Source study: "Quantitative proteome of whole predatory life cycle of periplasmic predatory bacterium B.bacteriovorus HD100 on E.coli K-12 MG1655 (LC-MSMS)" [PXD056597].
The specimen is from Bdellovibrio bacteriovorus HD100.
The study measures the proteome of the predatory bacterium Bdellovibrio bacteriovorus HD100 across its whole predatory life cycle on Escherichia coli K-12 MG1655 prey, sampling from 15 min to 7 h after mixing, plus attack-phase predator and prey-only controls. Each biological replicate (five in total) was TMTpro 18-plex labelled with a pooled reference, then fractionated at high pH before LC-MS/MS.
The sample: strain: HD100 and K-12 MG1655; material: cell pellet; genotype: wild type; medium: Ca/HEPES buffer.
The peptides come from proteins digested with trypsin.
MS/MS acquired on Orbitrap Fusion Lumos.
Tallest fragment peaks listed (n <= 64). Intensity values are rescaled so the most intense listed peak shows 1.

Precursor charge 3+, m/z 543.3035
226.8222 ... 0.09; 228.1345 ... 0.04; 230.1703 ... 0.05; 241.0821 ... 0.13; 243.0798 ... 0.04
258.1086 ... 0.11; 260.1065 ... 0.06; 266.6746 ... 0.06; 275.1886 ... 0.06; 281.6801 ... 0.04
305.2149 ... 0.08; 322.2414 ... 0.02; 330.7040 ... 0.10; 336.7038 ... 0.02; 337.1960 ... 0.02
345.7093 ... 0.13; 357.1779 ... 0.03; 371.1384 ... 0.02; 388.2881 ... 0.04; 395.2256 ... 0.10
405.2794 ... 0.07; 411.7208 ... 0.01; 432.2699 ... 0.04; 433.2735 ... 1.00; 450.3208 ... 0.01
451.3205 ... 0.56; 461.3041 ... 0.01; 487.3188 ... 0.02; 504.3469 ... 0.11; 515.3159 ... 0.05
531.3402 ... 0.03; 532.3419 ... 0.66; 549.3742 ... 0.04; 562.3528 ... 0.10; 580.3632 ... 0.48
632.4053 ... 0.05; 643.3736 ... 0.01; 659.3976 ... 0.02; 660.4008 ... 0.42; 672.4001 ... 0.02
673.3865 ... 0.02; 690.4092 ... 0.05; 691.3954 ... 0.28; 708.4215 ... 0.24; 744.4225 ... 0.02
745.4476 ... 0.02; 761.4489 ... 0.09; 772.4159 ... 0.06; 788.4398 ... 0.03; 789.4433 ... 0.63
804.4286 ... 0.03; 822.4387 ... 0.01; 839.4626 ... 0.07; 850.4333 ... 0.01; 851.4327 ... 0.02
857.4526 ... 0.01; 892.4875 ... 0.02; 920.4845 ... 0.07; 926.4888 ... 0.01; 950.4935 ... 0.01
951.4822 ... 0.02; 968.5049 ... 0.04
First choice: (+304.21)-QVQEMQEK(+304.21) (confidence 99%)
Mass error: -0.6 ppm | Backbone bonds with an ion: 7 of 7 | Source protein: Pilus assembly protein PilO (pilO, Q6MPI8) | Protein positions: 65-72 | Protein's organism: Bdellovibrio bacteriovorus | Order taken from the database: none
Marked peaks:
226.8222 ... 0.09 "?"; 228.1345 ... 0.04 "int(VQ)"; 230.1703 ... 0.05 "?"; 241.0821 ... 0.13 "?"; 243.0798 ... 0.04 "?"
258.1086 ... 0.11 "int(QE)"; 260.1065 ... 0.06 "int(MQ)"; 266.6746 ... 0.06 "?"; 275.1886 ... 0.06 "?"; 281.6801 ... 0.04 "y2-H2O²⁺"
305.2149 ... 0.08 "cleaved tag"; 322.2414 ... 0.02 "?"; 330.7040 ... 0.10 "?"; 336.7038 ... 0.02 "?"; 337.1960 ... 0.02 "?"
345.7093 ... 0.13 "y3-H2O²⁺"; 357.1779 ... 0.03 "int(VQE)"; 371.1384 ... 0.02 "?"; 388.2881 ... 0.04 "?"; 395.2256 ... 0.10 "?"
405.2794 ... 0.07 "a1"; 411.7208 ... 0.01 "y4-NH3²⁺"; 432.2699 ... 0.04 "?"; 433.2735 ... 1.00 "b1"; 450.3208 ... 0.01 "?"
451.3205 ... 0.56 "y1"; 461.3041 ... 0.01 "?"; 487.3188 ... 0.02 "?"; 504.3469 ... 0.11 "a2"; 515.3159 ... 0.05 "b2-NH3"
531.3402 ... 0.03 "?"; 532.3419 ... 0.66 "b2"; 549.3742 ... 0.04 "?"; 562.3528 ... 0.10 "y2-H2O"; 580.3632 ... 0.48 "y2"
632.4053 ... 0.05 "a3"; 643.3736 ... 0.01 "b3-NH3"; 659.3976 ... 0.02 "?"; 660.4008 ... 0.42 "b3"; 672.4001 ... 0.02 "?"
673.3865 ... 0.02 "?"; 690.4092 ... 0.05 "y3-H2O"; 691.3954 ... 0.28 "y3-NH3"; 708.4215 ... 0.24 "y3"; 744.4225 ... 0.02 "?"
745.4476 ... 0.02 "?"; 761.4489 ... 0.09 "a4"; 772.4159 ... 0.06 "b4-NH3"; 788.4398 ... 0.03 "?"; 789.4433 ... 0.63 "b4"
804.4286 ... 0.03 "?"; 822.4387 ... 0.01 "y4-NH3"; 839.4626 ... 0.07 "y4"; 850.4333 ... 0.01 "?"; 851.4327 ... 0.02 "?"
857.4526 ... 0.01 "?"; 892.4875 ... 0.02 "a5"; 920.4845 ... 0.07 "b5"; 926.4888 ... 0.01 "?"; 950.4935 ... 0.01 "y5-H2O"
951.4822 ... 0.02 "y5-NH3"; 968.5049 ... 0.04 "y5"